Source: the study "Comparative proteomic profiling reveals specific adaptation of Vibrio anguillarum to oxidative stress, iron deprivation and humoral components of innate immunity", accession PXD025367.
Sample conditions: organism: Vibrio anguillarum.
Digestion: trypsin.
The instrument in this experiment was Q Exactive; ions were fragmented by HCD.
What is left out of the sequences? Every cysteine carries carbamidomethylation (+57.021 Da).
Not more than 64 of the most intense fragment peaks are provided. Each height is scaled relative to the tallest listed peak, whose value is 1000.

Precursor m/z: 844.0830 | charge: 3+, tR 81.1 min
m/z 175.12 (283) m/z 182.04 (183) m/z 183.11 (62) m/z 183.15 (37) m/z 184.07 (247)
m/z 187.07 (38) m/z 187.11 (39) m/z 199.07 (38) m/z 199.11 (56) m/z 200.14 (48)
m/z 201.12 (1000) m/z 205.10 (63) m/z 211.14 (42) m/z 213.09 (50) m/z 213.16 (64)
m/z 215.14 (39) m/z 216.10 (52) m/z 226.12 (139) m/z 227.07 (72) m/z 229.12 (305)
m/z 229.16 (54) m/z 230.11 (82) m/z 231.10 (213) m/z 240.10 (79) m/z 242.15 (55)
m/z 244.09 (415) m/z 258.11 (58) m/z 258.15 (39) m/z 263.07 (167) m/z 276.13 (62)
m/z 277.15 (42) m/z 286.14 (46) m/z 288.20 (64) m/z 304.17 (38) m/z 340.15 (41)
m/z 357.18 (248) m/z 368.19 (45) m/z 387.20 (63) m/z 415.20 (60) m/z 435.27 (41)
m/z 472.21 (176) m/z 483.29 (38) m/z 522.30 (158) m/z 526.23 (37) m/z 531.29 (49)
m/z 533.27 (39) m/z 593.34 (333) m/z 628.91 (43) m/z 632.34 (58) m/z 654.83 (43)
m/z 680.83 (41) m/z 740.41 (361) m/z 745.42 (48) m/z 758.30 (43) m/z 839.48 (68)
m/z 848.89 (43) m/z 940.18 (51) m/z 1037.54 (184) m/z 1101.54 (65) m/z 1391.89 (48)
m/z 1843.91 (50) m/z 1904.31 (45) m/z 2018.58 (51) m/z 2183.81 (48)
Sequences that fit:
* DIQDLQFGVEQGVDM(+15.99)VFASFIR (0.99)
Explained intensity: 65%
Bonds covered: 11 of 21
Precursor neutral mass: 2529.227 Da
Order taken from the database: D1-I2, L5-V13, D14-M15
Peak annotations: 175.12 is y_1+; 288.20 is y_2+; 435.27 is y_3+; 522.30 is y_4+; 593.34 is y_5+; 740.41 is y_6+; 839.48 is y_7+; 1101.54 is y_9+; 229.12 is b_2+; 357.18 is b_3+; 472.21 is b_4+; 1037.54 is y_9-CH4SO+; 340.15 is b_3-NH3+; 201.12 is a_2+; 205.10 is int(FG); 216.10 is int(QD-CO); 230.11 is int(EQ-CO); 240.10 is int(EQ-H2O); 242.15 is int(IQ); 244.09 is int(QD); 258.11 is int(EQ); 263.07 is int(DM(+15.99)); 276.13 is int(QF); 286.14 is int(GVE); 304.17 is int(FGV)